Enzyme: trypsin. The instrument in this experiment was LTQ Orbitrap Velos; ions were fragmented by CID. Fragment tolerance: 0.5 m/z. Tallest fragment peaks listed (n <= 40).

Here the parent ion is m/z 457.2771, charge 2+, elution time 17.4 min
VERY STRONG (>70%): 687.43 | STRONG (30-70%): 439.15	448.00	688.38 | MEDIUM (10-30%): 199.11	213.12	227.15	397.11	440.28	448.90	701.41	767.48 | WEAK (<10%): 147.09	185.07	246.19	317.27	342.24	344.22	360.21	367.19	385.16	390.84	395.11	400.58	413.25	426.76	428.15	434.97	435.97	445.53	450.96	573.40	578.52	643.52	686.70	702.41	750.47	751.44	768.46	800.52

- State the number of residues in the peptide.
  It contains 8 residues.

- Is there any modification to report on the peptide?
  The answer is no.

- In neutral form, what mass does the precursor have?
  M = (m/z − 1.00728) × 2 = 912.540 Da.

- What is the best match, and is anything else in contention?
  LLNQQAVK
Estimated probability: 0.99
Other possibilities: -

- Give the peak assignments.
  {"y1": 147.09, "y2": 246.19, "y3": 317.27, "y5": 573.40, "y6": 687.43, "y6++": 344.22, "y7": 800.52, "b2": 227.15, "b7": 767.48, "b7-NH3": 750.47, "a2": 199.11, "precursor-H2O++": 448.00, "y6 13C": 688.38, "b7-NH3 13C": 751.44, "b7 13C": 768.46}

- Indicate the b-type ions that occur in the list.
  b2 and b7.